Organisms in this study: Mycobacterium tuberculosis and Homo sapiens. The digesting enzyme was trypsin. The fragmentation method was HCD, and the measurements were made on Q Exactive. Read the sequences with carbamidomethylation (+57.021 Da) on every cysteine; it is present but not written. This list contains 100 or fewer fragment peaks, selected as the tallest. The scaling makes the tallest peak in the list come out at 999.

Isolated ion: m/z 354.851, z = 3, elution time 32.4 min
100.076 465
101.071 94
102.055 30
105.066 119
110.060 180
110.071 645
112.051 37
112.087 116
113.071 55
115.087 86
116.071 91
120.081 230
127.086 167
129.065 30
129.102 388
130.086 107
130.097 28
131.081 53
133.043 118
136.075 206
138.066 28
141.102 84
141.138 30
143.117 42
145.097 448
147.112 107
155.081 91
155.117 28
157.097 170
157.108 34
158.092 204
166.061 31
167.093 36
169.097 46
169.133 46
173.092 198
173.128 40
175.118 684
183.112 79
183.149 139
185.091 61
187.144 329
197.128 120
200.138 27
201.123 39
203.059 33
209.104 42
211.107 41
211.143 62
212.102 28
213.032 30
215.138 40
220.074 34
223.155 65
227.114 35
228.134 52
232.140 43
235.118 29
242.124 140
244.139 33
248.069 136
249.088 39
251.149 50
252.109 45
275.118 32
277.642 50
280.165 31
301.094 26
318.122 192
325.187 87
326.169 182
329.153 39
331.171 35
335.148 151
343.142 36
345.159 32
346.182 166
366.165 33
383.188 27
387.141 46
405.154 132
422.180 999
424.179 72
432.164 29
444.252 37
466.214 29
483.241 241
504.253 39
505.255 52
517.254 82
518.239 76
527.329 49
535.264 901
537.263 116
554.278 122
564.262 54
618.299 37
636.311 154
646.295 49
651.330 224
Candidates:
* SPLNPAHNGR - 0.99
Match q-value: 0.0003
Protein: Mucin-5B (MUC5B, Q9HC84)
Location: 66-75
Taxon: Homo sapiens
Residues whose order the peaks leave open: S1-P2
Fragment annotation: 175.118 y1; 110.071 imm H; 483.241 y4; 651.330 y6; 158.092 y1-NH3; 326.169 y6++; 157.097 a2; 346.182 y3; 242.124 y4++; 554.278 y5; 112.087 imm R-NH3; 325.187 int PLN; 185.091 b2; 277.642 y5++; 232.140 y2; 329.153 y3-NH3; 157.108 y1-H2O; 280.165 b3-H2O; 466.214 y4-NH3; 383.188 y7++